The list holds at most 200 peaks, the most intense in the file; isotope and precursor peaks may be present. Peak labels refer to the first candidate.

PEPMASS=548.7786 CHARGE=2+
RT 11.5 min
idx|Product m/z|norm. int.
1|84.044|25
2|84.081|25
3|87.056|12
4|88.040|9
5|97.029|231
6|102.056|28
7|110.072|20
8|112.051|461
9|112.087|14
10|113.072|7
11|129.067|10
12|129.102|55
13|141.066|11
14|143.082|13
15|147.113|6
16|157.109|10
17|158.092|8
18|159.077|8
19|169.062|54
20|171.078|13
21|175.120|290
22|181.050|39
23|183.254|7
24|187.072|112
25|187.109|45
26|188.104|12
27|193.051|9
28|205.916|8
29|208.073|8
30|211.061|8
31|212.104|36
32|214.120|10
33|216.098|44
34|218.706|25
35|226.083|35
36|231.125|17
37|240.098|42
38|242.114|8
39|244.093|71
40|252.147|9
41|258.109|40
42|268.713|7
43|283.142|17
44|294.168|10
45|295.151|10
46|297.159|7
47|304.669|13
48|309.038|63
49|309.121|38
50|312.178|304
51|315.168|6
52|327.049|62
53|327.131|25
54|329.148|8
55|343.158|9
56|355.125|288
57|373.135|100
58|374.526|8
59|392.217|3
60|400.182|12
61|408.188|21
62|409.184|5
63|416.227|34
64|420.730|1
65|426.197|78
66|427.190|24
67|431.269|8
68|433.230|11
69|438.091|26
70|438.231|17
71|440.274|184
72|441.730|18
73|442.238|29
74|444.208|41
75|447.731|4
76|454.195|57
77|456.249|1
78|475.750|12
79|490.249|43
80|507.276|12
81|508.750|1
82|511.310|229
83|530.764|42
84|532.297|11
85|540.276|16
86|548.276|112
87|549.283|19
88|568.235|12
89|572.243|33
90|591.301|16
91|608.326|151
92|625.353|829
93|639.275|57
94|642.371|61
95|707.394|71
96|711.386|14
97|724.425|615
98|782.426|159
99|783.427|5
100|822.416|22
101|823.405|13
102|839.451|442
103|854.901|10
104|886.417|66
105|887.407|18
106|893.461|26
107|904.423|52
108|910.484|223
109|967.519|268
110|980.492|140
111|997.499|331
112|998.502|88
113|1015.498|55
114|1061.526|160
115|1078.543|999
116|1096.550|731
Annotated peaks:
175.120	y_1 +R
312.178	y_2 +H
440.274	y_3 +K
511.310	y_4 +A
625.353	y_5 +N
724.425	y_6 +V
839.451	y_7 +D
910.484	y_8 +A
187.072	b_2 +EG
258.109	b_3 +A
373.135	b_4 +D
157.109	y_1-H2O
158.092	y_1-NH3
294.168	y_2-H2O
295.151	y_2-NH3
608.326	y_5-NH3
304.669	y_5-NH3²⁺
707.394	y_6-NH3
822.416	y_7-NH3
893.461	y_8-NH3
475.750	y_9-NH3²⁺
169.062	b_2-H2O
240.098	b_3-H2O
355.125	b_4-H2O
454.195	b_5-H2O
568.235	b_6-H2O
639.275	b_7-H2O
904.423	b_9-H2O
102.056	a_1
159.077	a_2
1096.550	p
129.067	internal-GA
214.120	internal-VN
244.093	internal-GAD
329.148	internal-DVN
400.182	internal-ADVN
84.044	E-H2O immonium
84.081	K-NH3 immonium
87.056	N immonium
88.040	D immonium
110.072	H immonium
112.087	R-NH3 immonium
Plausible peptides: {"EGADVNAKHR": "firm"}
Precursor mass error: +0.5 ppm
Protein: Mitochondrial disaggregase (CLPB, Q9H078)
Protein positions: 156-165
Organism: Homo sapiens

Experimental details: Sample: Homo sapiens. Recorded for this sample: extract: MHC class I immunoprecipitated peptides. Sample preparation did not include digestion with a protease. These spectra were measured on orbitrap.